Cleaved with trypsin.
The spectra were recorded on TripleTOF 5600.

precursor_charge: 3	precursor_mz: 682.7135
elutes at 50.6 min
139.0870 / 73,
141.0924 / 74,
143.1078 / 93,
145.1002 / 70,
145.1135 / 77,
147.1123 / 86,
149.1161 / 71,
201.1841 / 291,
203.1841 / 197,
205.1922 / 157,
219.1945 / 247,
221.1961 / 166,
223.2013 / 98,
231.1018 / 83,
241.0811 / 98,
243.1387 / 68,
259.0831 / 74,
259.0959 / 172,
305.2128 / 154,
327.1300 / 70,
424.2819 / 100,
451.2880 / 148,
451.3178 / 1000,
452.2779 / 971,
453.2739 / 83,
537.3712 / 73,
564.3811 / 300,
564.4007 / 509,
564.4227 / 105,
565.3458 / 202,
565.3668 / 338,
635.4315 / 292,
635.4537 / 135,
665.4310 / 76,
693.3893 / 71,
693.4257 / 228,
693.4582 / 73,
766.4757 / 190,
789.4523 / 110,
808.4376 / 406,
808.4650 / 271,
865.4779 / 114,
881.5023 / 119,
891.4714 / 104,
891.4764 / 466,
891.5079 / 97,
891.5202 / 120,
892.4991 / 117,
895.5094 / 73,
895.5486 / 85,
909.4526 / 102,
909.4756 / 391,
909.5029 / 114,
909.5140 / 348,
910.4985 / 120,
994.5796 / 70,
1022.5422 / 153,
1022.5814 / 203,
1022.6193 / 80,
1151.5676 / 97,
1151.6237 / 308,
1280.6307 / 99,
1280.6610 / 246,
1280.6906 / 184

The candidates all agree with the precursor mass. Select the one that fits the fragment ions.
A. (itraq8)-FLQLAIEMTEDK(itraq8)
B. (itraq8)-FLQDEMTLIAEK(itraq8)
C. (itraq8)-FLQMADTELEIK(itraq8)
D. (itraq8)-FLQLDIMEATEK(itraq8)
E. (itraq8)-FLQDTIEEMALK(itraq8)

Answer: E
How many b and y ions match? 4 for A, 5 for B, 8 for C, 5 for D and 13 for E.

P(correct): 0.99
Assignments: {"305.2128": "intact tag", "424.2819": "a1", "451.3178": "y1", "452.2779": "b1", "537.3712": "a2", "564.4007": "y2", "565.3668": "b2", "635.4315": "y3", "665.4310": "a3", "693.4257": "b3", "766.4757": "y4", "808.4376": "b4", "881.5023": "a5", "891.4764": "b5-H2O", "895.5094": "y5", "909.5029": "b5", "910.4985": "b5 isotope", "994.5796": "a6", "1022.5814": "b6", "1151.6237": "b7", "1280.6610": "b8"}